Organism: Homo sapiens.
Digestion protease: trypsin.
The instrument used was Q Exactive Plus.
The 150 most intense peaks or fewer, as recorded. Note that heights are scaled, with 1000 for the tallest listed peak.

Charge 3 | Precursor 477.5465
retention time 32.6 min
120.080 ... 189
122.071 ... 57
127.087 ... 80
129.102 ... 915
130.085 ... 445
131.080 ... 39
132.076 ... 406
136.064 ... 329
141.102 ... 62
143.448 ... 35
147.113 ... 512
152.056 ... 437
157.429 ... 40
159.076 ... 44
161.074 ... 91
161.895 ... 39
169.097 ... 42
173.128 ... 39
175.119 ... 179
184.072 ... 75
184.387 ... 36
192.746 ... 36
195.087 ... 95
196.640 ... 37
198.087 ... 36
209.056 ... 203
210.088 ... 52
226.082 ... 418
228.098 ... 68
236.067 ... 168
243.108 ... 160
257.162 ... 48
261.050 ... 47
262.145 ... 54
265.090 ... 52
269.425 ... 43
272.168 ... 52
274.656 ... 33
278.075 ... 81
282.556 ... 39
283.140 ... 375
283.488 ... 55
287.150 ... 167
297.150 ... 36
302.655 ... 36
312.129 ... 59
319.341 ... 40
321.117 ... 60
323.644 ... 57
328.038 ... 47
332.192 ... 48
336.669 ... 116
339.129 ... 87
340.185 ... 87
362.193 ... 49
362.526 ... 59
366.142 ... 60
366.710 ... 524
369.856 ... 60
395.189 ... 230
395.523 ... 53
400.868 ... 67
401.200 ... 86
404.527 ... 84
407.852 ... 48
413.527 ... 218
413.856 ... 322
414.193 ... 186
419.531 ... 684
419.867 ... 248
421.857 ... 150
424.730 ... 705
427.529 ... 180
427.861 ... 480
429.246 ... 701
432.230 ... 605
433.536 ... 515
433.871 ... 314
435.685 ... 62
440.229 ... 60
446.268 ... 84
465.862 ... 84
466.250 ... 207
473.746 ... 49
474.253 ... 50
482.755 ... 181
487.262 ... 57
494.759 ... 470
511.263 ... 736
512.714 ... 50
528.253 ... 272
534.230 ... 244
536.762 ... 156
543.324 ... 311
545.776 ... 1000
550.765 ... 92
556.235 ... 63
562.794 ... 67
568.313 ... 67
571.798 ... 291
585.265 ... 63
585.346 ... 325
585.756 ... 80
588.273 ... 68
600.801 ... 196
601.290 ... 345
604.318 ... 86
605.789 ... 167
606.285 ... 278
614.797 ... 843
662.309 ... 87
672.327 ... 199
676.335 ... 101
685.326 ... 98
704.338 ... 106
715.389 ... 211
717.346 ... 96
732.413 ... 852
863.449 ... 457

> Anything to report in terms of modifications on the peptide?
Yes. The peptide carries the following: phosphorylation on S3.

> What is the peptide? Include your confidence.
NQS[Phospho]GTMFRPGQK
Match probability: 99%
Close rivals: none in contention

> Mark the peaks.
imm F at 120.080, y1-H2O at 129.102, y1-NH3 at 130.085, y1 at 147.113, b2-NH3 at 226.082, b2 at 243.108, y2-H2O at 257.162, int(PGQ) at 283.140, b3-H3PO4 at 312.129, y3 at 332.192, y6^2 at 366.710, y4 at 429.246, y7^2 at 432.230, y8-H2O^2 at 473.746, y8^2 at 482.755, y9^2 at 511.263, y10-H3PO4^2 at 545.776, y5-NH3 at 568.313, y5 at 585.346, y10-H2O^2 at 585.756, y6-NH3 at 715.389, y6 at 732.413, y7 at 863.449

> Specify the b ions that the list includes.
b2.